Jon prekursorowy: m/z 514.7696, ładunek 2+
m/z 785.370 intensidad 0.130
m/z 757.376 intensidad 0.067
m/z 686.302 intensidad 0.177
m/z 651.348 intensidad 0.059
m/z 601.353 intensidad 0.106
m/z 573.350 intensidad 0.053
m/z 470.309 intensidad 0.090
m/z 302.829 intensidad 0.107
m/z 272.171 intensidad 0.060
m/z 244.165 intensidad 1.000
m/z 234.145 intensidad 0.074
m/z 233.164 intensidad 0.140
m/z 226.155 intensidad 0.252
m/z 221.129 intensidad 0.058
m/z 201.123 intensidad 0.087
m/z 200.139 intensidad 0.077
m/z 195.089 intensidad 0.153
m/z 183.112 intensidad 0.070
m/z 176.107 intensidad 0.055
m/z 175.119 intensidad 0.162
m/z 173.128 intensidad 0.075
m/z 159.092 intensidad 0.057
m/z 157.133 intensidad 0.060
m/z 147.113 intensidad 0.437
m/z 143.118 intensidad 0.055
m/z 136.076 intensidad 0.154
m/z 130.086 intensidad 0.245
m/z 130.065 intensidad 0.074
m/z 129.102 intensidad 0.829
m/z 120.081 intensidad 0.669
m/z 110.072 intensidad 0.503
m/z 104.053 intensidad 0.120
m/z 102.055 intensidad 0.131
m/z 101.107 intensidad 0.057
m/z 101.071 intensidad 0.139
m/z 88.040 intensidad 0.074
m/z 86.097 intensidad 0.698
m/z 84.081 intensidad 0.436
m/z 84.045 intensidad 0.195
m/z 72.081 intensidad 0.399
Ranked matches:
  HGFSWAVPK, probability 99%
Calculated monoisotopic mass: 1027.5240 Da
Precursor mass error: +0.7 ppm
Bonds covered: 4 of 8
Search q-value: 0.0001
Source protein: Rho GTPase-activating protein 7 (Dlc1, Q9R0Z9)
Protein positions: 616-624
Peak assignments: 244.165 = y2, 129.102 = y1-H2O, 120.081 = immonium F, 110.072 = immonium H, 147.113 = y1, 84.081 = immonium K-NH3, 72.081 = immonium V, 226.155 = y2-H2O, 130.086 = y1-NH3, 686.302 = b6, 195.089 = b2, 785.370 = b7, 757.376 = a7, 101.107 = immonium K, 159.092 = immonium W

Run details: Species of origin: Mus musculus. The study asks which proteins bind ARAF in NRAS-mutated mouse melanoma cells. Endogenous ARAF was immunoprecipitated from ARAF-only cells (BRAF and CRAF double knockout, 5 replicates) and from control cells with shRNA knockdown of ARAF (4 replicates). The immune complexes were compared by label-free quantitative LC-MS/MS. The sample: strain: NRAS-mutated mouse melanoma cells; material: cultured melanoma cells; medium: HAM F-12 with 10% fetal bovine serum; extract: anti-ARAF immunoprecipitation, on-bead tryptic digest. Digestion enzyme: trypsin. The mass spectrometer used was Q Exactive HF-X, with HCD as the fragmentation method.